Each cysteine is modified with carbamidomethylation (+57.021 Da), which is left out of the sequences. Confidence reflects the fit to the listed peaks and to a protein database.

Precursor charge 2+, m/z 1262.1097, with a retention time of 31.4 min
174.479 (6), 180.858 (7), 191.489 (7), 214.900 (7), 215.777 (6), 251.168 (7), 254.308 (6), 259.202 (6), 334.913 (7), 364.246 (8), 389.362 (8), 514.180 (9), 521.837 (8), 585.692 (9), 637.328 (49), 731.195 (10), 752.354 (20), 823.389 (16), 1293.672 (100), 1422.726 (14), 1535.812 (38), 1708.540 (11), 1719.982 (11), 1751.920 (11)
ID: EDEGTIEDVIEPFLLAN(+0.98)GYLER [90%]
PTMs: deamidation on N17
Formula: C112H171N25O41
Calculated mass: 2522.2064 Da
Error: -0.6 ppm
Cleavages seen: 6 of 21
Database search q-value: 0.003
Species: Helicobacter pylori
Measured neutral mass: 2522.205 Da
Residues whose order the peaks leave open: E1-V9, P12-L15, G18-R22
What each peak is: 514.18 is b(5)-H2O, 637.33 is y(5), 752.35 is y(6), 823.39 is y(7), 1293.67 is y(11), 1422.73 is y(12), 1535.81 is y(13)

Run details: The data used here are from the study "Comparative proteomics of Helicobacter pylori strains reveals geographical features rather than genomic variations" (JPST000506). Experimental condition: organism: Helicobacter pylori. Enzyme: trypsin.